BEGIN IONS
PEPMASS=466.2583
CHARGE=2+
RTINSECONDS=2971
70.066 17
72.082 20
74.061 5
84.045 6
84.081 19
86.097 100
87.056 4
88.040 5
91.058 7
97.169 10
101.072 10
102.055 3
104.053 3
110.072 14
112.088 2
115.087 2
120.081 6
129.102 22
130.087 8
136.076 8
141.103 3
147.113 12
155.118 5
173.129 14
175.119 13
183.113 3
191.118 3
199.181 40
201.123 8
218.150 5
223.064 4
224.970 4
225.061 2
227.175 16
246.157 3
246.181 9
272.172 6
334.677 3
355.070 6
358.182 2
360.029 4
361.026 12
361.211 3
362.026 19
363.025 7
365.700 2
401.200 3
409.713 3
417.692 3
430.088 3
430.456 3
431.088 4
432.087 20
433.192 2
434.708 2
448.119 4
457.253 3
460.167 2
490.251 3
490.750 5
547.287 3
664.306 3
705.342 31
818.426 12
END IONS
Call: ILSQEDVK
Certainty: near certain, 99%
Mods: none
Molecular formula: C40H70N10O15
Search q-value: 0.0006
Source protein: UDP-glucose:glycoprotein glucosyltransferase (Uggt, Q09332)
Residues: 692-699
Organism: Drosophila melanogaster
Explained peaks: 86.097 Imm-L/I, 199.181 a2, 705.342 y6, 129.102 y1-H2O, 72.082 Imm-V, 84.081 Imm-K-NH3, 227.175 b2, 173.129 internal-LS-CO, 147.113 y1, 818.426 y7, 101.072 Imm-Q, 246.181 y2, 201.123 internal-LS, 130.087 y1-NH3, 84.045 Imm-E-H2O, 88.040 Imm-D, 361.211 y3, 102.055 Imm-E, 409.713 y7^2+, 183.113 internal-LS-H2O, 490.251 y4, 401.200 y7-NH3^2+, 457.253 prec-H2O^2+, 460.167 internal-SQED

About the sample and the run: The sample was sourced from Drosophila melanogaster. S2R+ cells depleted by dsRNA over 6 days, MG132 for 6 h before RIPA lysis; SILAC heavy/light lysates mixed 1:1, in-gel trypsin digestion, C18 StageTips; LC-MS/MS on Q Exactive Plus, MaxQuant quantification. Recorded for this sample: strain: S2R+; material: cells; genotype: control knockdown (lacZ dsRNA). The enzyme used for digestion was trypsin. Precursors were fragmented using HCD; instrument: Q Exactive Plus.